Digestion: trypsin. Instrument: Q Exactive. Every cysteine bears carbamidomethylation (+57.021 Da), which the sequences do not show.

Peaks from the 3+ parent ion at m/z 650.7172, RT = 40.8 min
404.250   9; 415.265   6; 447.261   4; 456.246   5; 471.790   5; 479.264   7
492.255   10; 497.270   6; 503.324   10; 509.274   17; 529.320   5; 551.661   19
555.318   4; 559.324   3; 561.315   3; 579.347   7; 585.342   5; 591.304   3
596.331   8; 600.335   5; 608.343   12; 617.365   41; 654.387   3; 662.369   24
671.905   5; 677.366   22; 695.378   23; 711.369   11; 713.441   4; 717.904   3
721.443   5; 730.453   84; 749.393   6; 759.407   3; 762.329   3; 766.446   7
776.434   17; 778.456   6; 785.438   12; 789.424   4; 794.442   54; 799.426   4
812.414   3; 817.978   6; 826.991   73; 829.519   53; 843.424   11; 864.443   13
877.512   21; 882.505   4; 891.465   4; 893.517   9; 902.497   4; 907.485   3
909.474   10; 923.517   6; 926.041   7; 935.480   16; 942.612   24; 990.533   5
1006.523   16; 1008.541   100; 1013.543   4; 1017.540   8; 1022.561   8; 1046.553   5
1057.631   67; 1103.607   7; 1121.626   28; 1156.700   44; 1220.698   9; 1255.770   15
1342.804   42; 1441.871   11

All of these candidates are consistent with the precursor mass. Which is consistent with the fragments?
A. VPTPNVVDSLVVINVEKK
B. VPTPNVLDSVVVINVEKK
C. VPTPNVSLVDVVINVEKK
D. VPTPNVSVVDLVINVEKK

Candidate D, VPTPNVSVVDLVINVEKK. Matched b and y ions: 21 for A, 20 for B, 22 for C and 27 for D.

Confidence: high
Ion assignments: 404.250 y3+ +EKK, 503.324 y4+ +V, 617.365 y5+ +N, 730.453 y6+ +I, 829.519 y7+ +V, 415.265 y7++, 942.612 y8+ +L, 1057.631 y9+ +D, 529.320 y9++, 1156.700 y10+ +V, 1255.770 y11+ +V, 1342.804 y12+ +S, 671.905 y12++, 1441.871 y13+ +V, 721.443 y13++, 778.456 y14++ +N, 826.991 y15++ +P, 551.661 y15+++, 877.512 y16++ +T, 585.342 y16+++, 926.041 y17++ +P, 509.274 b5+, 608.343 b6+ +V, 695.378 b7+ +S, 794.442 b8+ +V, 893.517 b9+ +V, 1008.541 b10+ +D, 1121.626 b11+ +L, 1220.698 b12+ +V, 600.335 y5-NH3+, 817.978 y15-H2O++, 677.366 b7-H2O+, 776.434 b8-H2O+, 990.533 b10-H2O+, 1103.607 b11-H2O+, 766.446 a8+, 456.246 int INVE
Further peaks fit a co-eluting peptide: LTGITGGDQVAAAMGIYGPR/3 at m/z 650.01, with 662.369 y6+, 843.424 b9+, 864.443 y8+, 935.480 y9+, 1006.523 y10+